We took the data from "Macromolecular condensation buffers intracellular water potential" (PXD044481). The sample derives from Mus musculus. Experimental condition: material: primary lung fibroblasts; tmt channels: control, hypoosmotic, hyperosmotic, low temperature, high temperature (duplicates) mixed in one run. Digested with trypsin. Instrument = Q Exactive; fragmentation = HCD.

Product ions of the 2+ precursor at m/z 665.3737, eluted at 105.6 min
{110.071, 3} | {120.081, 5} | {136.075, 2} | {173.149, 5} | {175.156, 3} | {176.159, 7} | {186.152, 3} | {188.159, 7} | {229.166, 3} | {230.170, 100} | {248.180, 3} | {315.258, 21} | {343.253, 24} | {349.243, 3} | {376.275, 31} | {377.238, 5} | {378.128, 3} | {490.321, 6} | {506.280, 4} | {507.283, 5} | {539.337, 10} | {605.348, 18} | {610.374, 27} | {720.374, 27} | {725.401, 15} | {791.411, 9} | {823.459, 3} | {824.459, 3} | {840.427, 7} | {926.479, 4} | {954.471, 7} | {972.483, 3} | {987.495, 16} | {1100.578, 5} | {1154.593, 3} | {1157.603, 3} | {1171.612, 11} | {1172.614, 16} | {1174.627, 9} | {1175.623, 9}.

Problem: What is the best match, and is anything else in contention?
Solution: [+229.1629]-IFDDAYK[+229.1629]
Confidence: very strong
Also possible: nothing close

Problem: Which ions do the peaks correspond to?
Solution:
376.28,y1
539.34,y2
610.37,y3
725.40,y4
840.43,y5
987.50,y6
343.25,b1
490.32,b2
605.35,b3
720.37,b4
791.41,b5
954.47,b6
315.26,a1
926.48,a6
378.13,internal-FDD
120.08,imm. F
136.08,imm. Y
230.17,tag ion

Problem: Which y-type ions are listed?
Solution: y1, y2, y3, y4, y5 and y6.

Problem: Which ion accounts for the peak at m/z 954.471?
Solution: mz=954.471; ion=b6; description=the first 6 residues (IFDDAY), charge 1+